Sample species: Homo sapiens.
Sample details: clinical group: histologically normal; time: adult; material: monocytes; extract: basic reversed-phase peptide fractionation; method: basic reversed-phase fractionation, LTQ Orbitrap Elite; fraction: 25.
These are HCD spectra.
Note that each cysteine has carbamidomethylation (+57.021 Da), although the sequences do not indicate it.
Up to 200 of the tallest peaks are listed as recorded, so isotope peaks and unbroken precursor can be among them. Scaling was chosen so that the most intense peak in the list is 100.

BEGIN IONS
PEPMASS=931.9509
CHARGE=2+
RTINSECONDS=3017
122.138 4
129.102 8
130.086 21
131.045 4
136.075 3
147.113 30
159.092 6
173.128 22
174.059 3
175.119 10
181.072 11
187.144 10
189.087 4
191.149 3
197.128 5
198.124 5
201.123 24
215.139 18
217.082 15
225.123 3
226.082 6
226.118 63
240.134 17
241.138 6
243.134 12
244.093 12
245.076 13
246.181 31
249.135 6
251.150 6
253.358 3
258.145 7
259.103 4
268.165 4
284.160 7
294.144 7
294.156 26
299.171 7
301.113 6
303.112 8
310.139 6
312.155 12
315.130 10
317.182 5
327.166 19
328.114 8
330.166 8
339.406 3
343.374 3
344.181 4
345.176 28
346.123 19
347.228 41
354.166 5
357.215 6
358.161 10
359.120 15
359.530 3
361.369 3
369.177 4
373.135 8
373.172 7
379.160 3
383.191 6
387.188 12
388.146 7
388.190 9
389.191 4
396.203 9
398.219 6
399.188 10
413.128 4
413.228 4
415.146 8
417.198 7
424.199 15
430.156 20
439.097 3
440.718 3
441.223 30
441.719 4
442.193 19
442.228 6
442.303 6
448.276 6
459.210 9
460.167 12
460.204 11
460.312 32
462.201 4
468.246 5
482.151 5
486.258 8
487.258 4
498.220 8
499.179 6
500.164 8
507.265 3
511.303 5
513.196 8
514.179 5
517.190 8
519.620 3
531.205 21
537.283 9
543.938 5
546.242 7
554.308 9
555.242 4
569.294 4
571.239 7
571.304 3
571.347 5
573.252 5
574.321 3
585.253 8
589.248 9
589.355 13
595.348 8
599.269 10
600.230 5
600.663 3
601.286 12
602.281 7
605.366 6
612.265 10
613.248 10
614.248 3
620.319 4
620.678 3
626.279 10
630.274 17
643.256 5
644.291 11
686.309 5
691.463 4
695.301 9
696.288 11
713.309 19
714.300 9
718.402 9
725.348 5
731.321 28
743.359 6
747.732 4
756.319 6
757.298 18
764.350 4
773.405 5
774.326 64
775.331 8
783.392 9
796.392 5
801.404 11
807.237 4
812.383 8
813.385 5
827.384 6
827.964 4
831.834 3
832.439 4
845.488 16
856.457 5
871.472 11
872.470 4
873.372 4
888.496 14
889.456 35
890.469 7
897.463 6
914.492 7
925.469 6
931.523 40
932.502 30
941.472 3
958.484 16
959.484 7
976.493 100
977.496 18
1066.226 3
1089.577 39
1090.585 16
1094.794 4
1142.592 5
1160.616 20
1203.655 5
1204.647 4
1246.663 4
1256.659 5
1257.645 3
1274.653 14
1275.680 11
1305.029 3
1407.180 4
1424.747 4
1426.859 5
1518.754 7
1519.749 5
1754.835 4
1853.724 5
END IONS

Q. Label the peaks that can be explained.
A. y9 at 976.493, b7 at 774.326, b2-H2O at 226.118, y3 at 347.228, y10 at 1089.577, y8 at 889.456, y4 at 460.312, y2 at 246.181, y1 at 147.113, b3 at 345.176, internal-LS at 201.123, internal-LS-CO at 173.128, y1-NH3 at 130.086, internal-DENA at 430.156, y11 at 1160.616, b4-H2O at 442.193, b3-H2O at 327.166, internal-TDE at 346.123, internal-LT at 215.139, b7-NH3 at 757.298, y9+i at 977.496, internal-LSG-H2O at 240.134, y9-H2O at 958.484, y10+i at 1090.585, internal-DEN at 359.120, internal-TD at 217.082, y12 at 1274.653, y5 at 589.355, internal-DE at 245.076, internal-EL at 243.134, internal-EN at 244.093, internal-LTD-H2O at 312.155, internal-TDEN at 460.167, b4 at 460.204, internal-LT-CO at 187.144, internal-ENA at 315.130, y6 at 718.402, b5 at 589.248, internal-LTDE at 459.210, y1-H2O at 129.102, internal-NEE at 373.135, internal-TDE-H2O at 328.114, internal-LTD at 330.166, b7+i at 775.331, internal-NAL at 299.171, internal-SGNE at 388.146, b5-H2O at 571.239, internal-LSG at 258.145, y9-H2O+i at 959.484, internal-LSG-H2O+i at 241.138, internal-EN-H2O at 226.082, internal-GNE at 301.113, b7-H2O at 756.319, y4-H2O at 442.303, internal-LT-H2O at 197.128, a3 at 317.182, y5-H2O at 571.347, internal-ELT at 344.181, y7 at 832.439, b1 at 131.045, internal-TD-CO at 189.087, internal-SGN at 259.103, internal-EL-H2O at 225.123

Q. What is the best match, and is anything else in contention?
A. (carb)-SLTDENALSGNEELTVK (0.99)

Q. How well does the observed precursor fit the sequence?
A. Theory gives m/z 931.9525; the error is then -1.8 ppm.

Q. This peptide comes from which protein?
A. Endoplasmin (HSP90B1, P14625), residues 119 to 135.